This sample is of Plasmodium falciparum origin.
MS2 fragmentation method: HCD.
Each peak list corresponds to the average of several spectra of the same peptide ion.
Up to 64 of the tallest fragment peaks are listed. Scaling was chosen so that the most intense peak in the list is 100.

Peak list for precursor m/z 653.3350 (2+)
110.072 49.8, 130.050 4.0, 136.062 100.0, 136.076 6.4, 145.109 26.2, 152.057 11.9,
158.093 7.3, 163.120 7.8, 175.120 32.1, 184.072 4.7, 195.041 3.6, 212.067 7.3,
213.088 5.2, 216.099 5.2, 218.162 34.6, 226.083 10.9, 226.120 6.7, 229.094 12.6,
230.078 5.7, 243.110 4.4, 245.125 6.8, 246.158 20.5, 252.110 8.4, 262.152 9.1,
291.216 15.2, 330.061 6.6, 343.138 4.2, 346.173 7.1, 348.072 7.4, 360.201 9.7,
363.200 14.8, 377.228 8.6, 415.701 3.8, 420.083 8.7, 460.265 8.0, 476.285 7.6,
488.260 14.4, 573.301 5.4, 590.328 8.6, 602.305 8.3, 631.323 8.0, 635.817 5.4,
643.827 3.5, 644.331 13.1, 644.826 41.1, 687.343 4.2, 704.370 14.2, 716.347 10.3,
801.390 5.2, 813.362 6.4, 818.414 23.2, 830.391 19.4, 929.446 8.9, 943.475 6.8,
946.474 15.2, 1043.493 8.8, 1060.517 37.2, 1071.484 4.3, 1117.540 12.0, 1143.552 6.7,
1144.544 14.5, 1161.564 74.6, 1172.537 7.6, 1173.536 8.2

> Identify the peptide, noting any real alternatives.
(itraq4)-TNQNNNITSR, probability 0.99

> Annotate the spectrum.
| m/z | ion |
|---|---|
| 175.120 | y1 |
| 262.152 | y2 |
| 363.200 | y3 |
| 476.285 | y4 |
| 590.328 | y5 |
| 704.370 | y6 |
| 818.414 | y7 |
| 946.474 | y8 |
| 1060.517 | y9 |
| 246.158 | b1 |
| 360.201 | b2 |
| 488.260 | b3 |
| 602.305 | b4 |
| 716.347 | b5 |
| 830.391 | b6 |
| 943.475 | b7 |
| 158.093 | y1-NH3 |
| 245.125 | y2-NH3 |
| 346.173 | y3-NH3 |
| 573.301 | y5-NH3 |
| 687.343 | y6-NH3 |
| 801.390 | y7-NH3 |
| 929.446 | y8-NH3 |
| 1043.493 | y9-NH3 |
| 813.362 | b6-NH3 |
| 218.162 | a1 |
| 460.265 | a3 |
| 644.331 | p-H2O^2 |
| 644.826 | p-NH3^2 |
| 229.094 | int NN |
| 243.110 | int NQ |
| 343.138 | int NNN |
| 145.109 | intact tag |

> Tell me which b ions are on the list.
b1, b2, b3, b4, b5, b6 and b7.

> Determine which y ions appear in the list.
y1, y2, y3, y4, y5, y6, y7, y8 and y9.

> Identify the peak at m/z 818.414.
The identity of the m/z 818.414 peak is y7: the last 7 residues (NNNITSR), charge 1+.